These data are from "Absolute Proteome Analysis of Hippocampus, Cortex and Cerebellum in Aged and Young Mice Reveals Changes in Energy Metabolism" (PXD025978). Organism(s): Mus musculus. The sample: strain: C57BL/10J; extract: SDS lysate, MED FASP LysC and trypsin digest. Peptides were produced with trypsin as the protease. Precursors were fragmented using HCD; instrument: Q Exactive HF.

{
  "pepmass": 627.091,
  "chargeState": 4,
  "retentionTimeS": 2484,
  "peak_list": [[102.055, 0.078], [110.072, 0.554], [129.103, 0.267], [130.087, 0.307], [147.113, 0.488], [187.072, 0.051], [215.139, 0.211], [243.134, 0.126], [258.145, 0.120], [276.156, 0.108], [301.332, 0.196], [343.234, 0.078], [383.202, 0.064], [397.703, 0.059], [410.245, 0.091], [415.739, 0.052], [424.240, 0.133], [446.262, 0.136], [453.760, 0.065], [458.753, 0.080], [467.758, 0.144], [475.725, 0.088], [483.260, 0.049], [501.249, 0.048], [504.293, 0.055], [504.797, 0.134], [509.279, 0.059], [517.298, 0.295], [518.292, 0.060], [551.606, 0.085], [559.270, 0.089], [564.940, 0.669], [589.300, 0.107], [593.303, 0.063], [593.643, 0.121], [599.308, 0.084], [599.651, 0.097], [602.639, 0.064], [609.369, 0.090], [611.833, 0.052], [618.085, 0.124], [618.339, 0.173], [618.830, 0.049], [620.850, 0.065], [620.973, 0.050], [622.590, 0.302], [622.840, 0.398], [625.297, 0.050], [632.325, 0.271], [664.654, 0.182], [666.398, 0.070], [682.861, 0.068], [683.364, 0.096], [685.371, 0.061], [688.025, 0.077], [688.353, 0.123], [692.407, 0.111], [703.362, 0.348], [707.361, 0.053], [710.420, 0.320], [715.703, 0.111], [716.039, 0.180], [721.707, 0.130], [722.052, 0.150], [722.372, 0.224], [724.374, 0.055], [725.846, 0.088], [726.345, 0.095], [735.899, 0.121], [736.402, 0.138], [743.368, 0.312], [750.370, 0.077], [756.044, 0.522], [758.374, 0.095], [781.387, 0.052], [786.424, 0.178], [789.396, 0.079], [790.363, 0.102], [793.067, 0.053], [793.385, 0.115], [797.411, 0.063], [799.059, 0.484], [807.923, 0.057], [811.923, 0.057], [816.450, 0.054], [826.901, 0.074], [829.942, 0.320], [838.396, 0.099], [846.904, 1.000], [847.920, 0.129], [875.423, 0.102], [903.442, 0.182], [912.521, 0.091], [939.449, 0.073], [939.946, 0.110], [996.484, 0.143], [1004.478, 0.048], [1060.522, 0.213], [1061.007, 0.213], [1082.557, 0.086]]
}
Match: RPELLTHSTTEVTQPRTNTPVK (confidence 99%)
Molecular formula: C107H181N33O36; Matched intensity: 34%; Protein: General transcription factor II-I (Gtf2i, Q9ESZ8); Protein positions: 540-561; Protein's organism: Mus musculus; Stretches of unproven order: R1-E3, T13-Q14, P15-N18, P20-V21
Peak annotations: 110.072 immonium H; 147.113 y1; 622.840 precursor-NH3 4+; 710.420 b6; 829.942 y15 2+; 130.087 y1-NH3; 622.590 precursor-H2O 4+; 129.103 y1-H2O; 786.424 y14 2+; 467.758 b8 2+; 736.402 y13 2+ isotope; 424.240 b7 2+; 721.707 b19 3+; 688.353 b18 3+ isotope; 735.899 y13 2+; 692.407 b6-H2O; 683.364 b12 2+ isotope; 912.521 y8; 609.369 b5; 599.308 y16 3+; 458.753 b8-H2O 2+; 102.055 immonium E; 343.234 y3; 688.025 b18 3+; 682.861 b12 2+; 620.850 y11 2+; 383.202 b3; 797.411 b14 2+; 685.371 y12 2+; 509.279 b9-H2O 2+; 724.374 b13-H2O 2+
Likely interfering peptide: IETQRDIHQRANDDLADAGLEK (4+, m/z 627.82): 243.134 b2; 276.156 y2; 446.262 y4; 517.298 y5; 632.325 y6; 703.362 y7; 743.368 b6